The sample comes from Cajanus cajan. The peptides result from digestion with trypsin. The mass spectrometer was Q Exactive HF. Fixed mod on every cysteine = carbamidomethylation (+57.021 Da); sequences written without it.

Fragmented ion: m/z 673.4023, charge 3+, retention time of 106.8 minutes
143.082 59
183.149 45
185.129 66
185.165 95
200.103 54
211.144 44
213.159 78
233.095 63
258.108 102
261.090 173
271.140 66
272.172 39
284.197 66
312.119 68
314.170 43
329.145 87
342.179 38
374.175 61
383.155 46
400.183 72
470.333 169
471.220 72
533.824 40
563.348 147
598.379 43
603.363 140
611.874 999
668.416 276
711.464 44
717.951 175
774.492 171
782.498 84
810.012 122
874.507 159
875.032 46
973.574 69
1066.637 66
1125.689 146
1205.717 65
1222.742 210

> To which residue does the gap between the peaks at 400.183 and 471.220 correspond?
The match is alanine (A): gap 71.037, residue mass 71.037.

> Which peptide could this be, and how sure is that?
AAQEAIVLPPFVAIAVRPR (99%)

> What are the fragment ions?
143.082 b2+, 183.149 int. LP-CO, 185.129 int. AI, 185.165 int. IV-CO, 200.103 int. AQ, 211.144 int. LP, 213.159 int. IV, 258.108 int. QE, 271.140 b3+, 272.172 y2+, 284.197 int. AIV, 314.170 int. EAI, 329.145 int. AQE, 342.179 int. PPF, 383.155 b4-NH3+, 400.183 b4+, 471.220 b5+, 563.348 y10++, 598.379 y5+, 603.363 y11-NH3++, 611.874 y11++, 668.416 y12++, 711.464 y6+, 717.951 y13++, 774.492 y14++, 782.498 y7+, 810.012 y15++, 1125.689 y10+, 1205.717 y11-NH3+, 1222.742 y11+

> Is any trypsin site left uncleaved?
Missed cleavages: none.

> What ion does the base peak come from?
m/z 611.874 is assigned as y11++, that is, the last 11 residues (PPFVAIAVRPR), charge 2+.